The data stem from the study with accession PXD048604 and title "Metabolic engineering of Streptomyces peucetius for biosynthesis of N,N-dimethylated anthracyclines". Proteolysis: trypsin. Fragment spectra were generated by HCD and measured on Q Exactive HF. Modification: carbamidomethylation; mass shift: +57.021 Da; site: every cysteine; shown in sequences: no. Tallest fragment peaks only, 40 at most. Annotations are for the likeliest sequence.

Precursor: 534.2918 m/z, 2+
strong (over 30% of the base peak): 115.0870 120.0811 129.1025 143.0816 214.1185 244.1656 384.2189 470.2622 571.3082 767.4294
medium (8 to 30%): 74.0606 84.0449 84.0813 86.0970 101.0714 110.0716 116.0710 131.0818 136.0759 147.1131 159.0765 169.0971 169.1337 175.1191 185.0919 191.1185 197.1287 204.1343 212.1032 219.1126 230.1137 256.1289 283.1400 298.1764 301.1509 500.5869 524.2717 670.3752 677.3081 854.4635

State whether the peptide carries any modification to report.
No modifications to list.

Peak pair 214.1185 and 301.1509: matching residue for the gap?
Subtraction gives 87.0324, which matches the residue mass of serine (S) (87.0320).

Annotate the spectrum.
147.1131	y1
244.1656	y2
470.2622	y4
571.3082	y5
670.3752	y6
767.4294	y7
384.2189	y7^2
854.4635	y8
143.0816	b2
214.1185	b3
301.1509	b4
129.1025	y1-18
283.1400	b4-18
115.0870	a2
131.0818	int(AS-28)
159.0765	int(AS)
169.1337	int(PV-28)
185.0919	int(SP)
197.1287	int(PV)
212.1032	int(AAS-18)
230.1137	int(AAS)
256.1289	int(ASP)
298.1764	int(PVT)
524.2717	int(PVTPE)
74.0606	imm. T
84.0449	imm. E-18
84.0813	imm. K-17

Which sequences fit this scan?
AAASPVTPEPK 99%

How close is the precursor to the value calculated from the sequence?
We calculate m/z 534.2902, so the error is +3.0 ppm.

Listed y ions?
y1, y2, y4, y5, y6, y7 and y8.